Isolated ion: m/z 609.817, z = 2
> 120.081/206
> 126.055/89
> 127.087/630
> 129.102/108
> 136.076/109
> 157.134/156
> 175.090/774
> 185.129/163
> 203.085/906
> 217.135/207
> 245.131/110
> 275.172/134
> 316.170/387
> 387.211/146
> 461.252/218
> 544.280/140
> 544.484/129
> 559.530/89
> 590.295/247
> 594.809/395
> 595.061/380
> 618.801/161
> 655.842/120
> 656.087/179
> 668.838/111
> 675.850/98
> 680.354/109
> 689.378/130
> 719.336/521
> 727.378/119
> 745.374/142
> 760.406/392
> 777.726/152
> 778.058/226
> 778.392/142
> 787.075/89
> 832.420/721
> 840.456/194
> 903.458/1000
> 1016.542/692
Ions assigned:
275.17 → y2 +QK
461.25 → y3 +W
590.30 → y4 +E
719.34 → y5 +E
832.42 → y6 +I
903.46 → y7 +A
1016.54 → y8 +L
203.09 → b2 +AM
316.17 → b3 +L
387.21 → b4 +A
129.10 → y1-18
175.09 → a2
157.13 → internal LA-28
185.13 → internal LA
245.13 → internal ML
Top candidate: AMLAIEEWQK 90%
Mods: none
Calculated monoisotopic mass: 1217.6114 Da
Share of listed intensity explained: 57%
Backbone bonds with an ion: 7 of 9
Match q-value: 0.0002
Source protein: EH domain-binding protein 1-like protein 1 (Ehbp1l1, Q99MS7)
Taxon: Mus musculus
Measured neutral mass: 1217.619 Da
Order not shown by the fragments: A1-M2, Q9-K10

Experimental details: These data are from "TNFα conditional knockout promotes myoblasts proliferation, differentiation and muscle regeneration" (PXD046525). Source organism: Mus musculus. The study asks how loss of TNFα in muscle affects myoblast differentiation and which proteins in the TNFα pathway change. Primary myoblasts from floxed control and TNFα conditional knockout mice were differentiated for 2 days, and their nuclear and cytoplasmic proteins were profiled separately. Recorded for this sample: material: primary myoblasts; genotype: floxed control (Tnf flox); time: 2 days differentiation; extract: cytoplasmic protein fraction. Digestion was done with trypsin. The instrument was Orbitrap Exploris 480, and the fragmentation method was HCD.